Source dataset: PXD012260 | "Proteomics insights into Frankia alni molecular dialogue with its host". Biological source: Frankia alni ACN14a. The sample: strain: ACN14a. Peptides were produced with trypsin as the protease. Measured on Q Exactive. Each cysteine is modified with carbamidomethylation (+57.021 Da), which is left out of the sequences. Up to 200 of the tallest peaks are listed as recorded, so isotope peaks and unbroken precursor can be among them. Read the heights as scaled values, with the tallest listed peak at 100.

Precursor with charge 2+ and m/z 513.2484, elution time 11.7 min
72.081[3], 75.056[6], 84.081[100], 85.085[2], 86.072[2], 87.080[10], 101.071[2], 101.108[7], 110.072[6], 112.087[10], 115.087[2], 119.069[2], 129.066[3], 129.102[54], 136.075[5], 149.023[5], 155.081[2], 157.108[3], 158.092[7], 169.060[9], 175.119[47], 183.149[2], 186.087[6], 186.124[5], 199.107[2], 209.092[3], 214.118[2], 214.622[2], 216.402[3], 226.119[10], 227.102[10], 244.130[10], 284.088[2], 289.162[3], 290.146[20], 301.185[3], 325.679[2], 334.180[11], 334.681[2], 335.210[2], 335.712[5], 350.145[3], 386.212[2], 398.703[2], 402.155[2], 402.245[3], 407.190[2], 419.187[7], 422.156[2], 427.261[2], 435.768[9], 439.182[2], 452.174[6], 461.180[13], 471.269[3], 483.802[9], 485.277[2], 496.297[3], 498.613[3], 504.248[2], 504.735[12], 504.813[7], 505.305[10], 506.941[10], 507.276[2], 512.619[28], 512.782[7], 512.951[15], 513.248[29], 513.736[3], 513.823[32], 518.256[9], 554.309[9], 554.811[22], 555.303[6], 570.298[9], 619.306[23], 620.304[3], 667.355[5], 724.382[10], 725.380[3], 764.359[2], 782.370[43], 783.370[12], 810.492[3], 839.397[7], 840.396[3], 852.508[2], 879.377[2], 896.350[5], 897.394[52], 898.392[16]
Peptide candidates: {"KDYTVEDR": 0.99}
Modified residues: none | Mass error: -0.3 ppm | Intensity explained: 52% | Protein match: NAD kinase (nadK, Q0RFC4) | Position in protein: 117-124 | Neutral mass: 1024.482 Da
Assignments:
Imm-K-NH3	84.081
y(7)	897.394
y(1)	175.119
y(6)	782.370
p^2	513.248
y(5)	619.306
y(2)	290.146
y(7) 13C	898.392
p-NH3^2	504.735
y(6) 13C	783.370
Imm-R-NH3	112.087
b(2)	244.130
b(2)-NH3	227.102
b(2)-H2O	226.119
y(4)	518.256
a(1)	101.108
y(3)	419.187
y(1)-NH3	158.092
Imm-Y	136.075
y(5) 13C	620.304
y(1)-H2O	157.108
Imm-V	72.081
p-H2O^2	504.248
y(6)-H2O	764.359
y(7)-H2O	879.377
y(3)-NH3	402.155
Imm-K-NH3 13C	85.085
b(3)	407.190